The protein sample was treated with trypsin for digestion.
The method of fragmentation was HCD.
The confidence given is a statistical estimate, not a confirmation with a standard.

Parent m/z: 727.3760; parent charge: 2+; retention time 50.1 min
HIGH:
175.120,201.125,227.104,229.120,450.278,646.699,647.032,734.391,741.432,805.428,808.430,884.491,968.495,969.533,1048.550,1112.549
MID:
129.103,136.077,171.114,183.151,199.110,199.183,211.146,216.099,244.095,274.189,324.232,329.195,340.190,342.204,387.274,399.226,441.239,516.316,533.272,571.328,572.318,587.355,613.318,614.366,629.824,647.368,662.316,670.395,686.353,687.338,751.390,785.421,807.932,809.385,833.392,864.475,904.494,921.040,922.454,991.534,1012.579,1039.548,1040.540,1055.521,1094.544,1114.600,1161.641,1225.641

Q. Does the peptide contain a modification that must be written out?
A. Yes. To report: oxidation on M8.

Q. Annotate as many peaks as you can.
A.
175.120: y1
274.189: y2
387.274: y3
516.316: y4
587.355: y5
734.391: y6
805.428: y7
968.495: y8
1055.521: y9
1112.549: y10
1225.641: y11
613.318: y11^2
229.120: b2
342.204: b3
399.226: b4
670.395: y6-CH4SO
741.432: y7-CH4SO
904.494: y8-CH4SO
991.534: y9-CH4SO
1048.550: y10-CH4SO
1094.544: y10-H2O
1161.641: y11-CH4SO
201.125: a2
171.114: int IG
136.077: Imm-Y

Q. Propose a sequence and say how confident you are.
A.
#1 DLIGSYAM(+15.99)AELVR (confidence 99%)

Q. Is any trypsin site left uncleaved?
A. No, none.

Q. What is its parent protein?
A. Splicing regulator ARVCF (ARVCF, O00192), residues 744 to 756.

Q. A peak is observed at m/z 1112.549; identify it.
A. m/z 1112.549 is identified as y10, representing the last 10 residues (GSYAMAELVR), charge 1+.